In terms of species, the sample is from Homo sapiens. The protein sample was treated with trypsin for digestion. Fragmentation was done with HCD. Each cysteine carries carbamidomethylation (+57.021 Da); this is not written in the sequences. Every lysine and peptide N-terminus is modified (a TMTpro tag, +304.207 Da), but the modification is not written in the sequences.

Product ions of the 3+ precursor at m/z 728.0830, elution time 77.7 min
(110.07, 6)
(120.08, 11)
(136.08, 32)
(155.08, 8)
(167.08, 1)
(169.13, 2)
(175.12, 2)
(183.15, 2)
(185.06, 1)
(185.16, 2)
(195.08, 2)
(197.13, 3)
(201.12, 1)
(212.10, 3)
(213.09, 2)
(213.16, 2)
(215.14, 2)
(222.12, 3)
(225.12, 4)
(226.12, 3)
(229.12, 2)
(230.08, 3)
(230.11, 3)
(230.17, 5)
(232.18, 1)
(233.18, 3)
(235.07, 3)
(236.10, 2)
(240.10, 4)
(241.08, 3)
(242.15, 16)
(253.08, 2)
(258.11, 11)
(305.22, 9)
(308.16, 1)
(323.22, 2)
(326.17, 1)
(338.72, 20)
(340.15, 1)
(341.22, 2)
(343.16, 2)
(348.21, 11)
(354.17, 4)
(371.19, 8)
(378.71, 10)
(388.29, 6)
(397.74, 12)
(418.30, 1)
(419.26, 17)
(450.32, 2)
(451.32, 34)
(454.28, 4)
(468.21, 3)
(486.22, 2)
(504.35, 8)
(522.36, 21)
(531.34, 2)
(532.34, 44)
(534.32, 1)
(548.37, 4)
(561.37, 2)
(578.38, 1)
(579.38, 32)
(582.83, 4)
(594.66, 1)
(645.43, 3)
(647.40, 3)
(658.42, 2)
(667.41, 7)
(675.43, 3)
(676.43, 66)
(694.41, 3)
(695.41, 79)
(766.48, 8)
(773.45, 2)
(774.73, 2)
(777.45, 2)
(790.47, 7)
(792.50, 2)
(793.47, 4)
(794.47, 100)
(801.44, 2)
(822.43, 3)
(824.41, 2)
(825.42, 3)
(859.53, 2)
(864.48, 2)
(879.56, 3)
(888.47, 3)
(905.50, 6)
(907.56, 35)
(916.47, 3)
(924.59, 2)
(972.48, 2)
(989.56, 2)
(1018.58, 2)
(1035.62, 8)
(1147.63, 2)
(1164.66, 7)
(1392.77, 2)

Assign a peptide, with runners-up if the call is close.
NIYVLQELDNPGAK - confident

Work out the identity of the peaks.
136.08 (Imm-Y) | 155.08 (internal PG) | 185.16 (internal VL-28) | 201.12 (internal LD-28) | 212.10 (internal NP) | 213.16 (internal VL) | 226.12 (internal PGA) | 229.12 (internal LD) | 230.08 (internal DN) | 230.11 (internal QE-28) | 240.10 (internal QE-18) | 242.15 (internal LQ) | 258.11 (internal QE) | 305.22 (cleaved tag) | 338.72 (y4^2+) | 341.22 (internal VLQ) | 343.16 (internal LDN) | 371.19 (internal LQE) | 419.26 (b1) | 451.32 (y1) | 486.22 (internal QELD) | 504.35 (a2) | 522.36 (y2) | 532.34 (b2) | 561.37 (y3-18) | 579.38 (y3) | 658.42 (y4-18) | 667.41 (a3) | 676.43 (y4) | 695.41 (b3) | 766.48 (a4) | 773.45 (y5-17) | 777.45 (b4-17) | 790.47 (y5) | 794.47 (b4) | 879.56 (a5) | 888.47 (y6-17) | 905.50 (y6) | 907.56 (b5) | 1018.58 (y7) | 1035.62 (b6) | 1147.63 (y8) | 1164.66 (b7) | 1392.77 (b9)

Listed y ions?
y1, y2, y3, y4, y5, y6, y7 and y8.

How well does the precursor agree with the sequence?
That is an error of -0.9 ppm, since the calculated m/z is 728.0836.

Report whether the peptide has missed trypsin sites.
It has none.

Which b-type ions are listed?
b1, b2, b3, b4, b5, b6, b7 and b9.